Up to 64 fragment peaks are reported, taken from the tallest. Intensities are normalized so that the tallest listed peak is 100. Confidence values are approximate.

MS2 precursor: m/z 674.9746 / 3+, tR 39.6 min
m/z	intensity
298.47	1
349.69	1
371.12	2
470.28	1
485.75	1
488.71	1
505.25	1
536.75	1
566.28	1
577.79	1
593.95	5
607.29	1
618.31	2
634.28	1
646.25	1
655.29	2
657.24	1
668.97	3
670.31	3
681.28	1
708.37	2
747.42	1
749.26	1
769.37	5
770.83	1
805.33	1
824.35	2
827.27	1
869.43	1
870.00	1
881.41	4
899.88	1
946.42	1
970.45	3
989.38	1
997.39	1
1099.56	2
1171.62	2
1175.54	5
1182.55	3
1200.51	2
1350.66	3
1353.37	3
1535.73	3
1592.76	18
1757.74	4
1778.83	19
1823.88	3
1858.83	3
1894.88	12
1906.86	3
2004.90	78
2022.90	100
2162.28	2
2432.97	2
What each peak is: 970.45: y8, 618.31: y10^2+, 1535.73: y12, 1592.76: y13, 1778.83: y14, 1200.51: b9, 881.41: y14-NH3^2+, 770.83: b12-NH3^2+, 1757.74: b14-H2O, 668.97: precursor-H2O^3+, 2022.90: precursor
Matches:
#1 EDWGWNHKFDLESMTK - 90%
Modified residues: none; Calculated mass: 2021.8942 Da; Precursor error: +3.9 ppm; Bonds covered: 6 of 15; Protein: Nucleoside-diphosphate-sugar epimerase (SAMN05444388_101748, A0A1M5H8S7); Residues: 290-305; Protein's organism: Flavobacterium johnsoniae; Residues the ladder does not order: E1-D2, W5-N6, H7-K8, D10-K16

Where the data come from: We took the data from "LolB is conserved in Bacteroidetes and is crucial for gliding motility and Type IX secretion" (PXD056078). The sample derives from Flavobacterium johnsoniae. Digest: trypsin. The peptides were measured on timsTOF Pro.